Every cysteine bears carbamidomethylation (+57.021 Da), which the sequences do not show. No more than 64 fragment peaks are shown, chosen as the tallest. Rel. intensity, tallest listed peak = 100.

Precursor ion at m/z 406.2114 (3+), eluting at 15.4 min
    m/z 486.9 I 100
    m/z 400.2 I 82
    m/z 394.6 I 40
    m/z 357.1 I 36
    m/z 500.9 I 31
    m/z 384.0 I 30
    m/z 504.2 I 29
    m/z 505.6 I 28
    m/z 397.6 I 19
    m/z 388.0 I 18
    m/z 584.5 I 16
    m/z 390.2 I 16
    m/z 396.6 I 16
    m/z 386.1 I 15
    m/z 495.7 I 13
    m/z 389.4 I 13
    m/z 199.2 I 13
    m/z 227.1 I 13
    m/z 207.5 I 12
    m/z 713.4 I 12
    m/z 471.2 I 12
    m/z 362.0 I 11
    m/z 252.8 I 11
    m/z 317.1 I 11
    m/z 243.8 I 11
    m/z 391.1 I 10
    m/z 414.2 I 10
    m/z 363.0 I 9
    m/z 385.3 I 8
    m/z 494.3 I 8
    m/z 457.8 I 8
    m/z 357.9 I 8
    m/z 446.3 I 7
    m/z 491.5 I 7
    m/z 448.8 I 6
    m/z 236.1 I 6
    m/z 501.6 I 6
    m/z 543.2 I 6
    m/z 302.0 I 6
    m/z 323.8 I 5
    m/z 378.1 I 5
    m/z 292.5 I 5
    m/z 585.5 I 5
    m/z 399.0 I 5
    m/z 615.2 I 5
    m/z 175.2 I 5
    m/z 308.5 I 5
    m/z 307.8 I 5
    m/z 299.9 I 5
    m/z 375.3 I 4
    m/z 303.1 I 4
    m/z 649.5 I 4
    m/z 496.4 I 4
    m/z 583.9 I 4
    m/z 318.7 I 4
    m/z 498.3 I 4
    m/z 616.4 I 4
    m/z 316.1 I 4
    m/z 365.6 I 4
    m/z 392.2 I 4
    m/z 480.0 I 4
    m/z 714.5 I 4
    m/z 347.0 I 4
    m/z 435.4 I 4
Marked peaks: 486.9 = y8-H2O++, 400.2 = parent-H2O+++, 357.1 = b6++, 504.2 = y4, 390.2 = y3, 495.7 = y8++, 199.2 = a2, 227.1 = b2, 713.4 = b6, 471.2 = b4, 252.8 = y4++, 317.1 = y5++, 414.2 = b7++, 457.8 = b8++, 175.2 = y1, 714.5 = b6 iso1
Interpretation: LIDELENSQR
Assignment confidence: very high
Molecular formula: C50H85N15O20 | Calculated monoisotopic mass: 1215.6095 Da | Precursor error: +2.3 ppm | Protein: Kinesin-like protein KIF21B (Kif21b, Q9QXL1) | Taxon: Mus musculus | Measured neutral mass: 1215.612 Da | Order not shown by the fragments: D3-E4

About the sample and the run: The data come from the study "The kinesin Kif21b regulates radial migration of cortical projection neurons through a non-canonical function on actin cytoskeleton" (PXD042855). The sample analysed here came from Mus musculus. Conditions of this sample: material: brain cortex; time: embryonic day 18. Proteolysis was carried out with trypsin. Note that the data were acquired on Orbitrap Exploris 480 with CID fragmentation. Fragment m/z values are accurate only to about 0.5.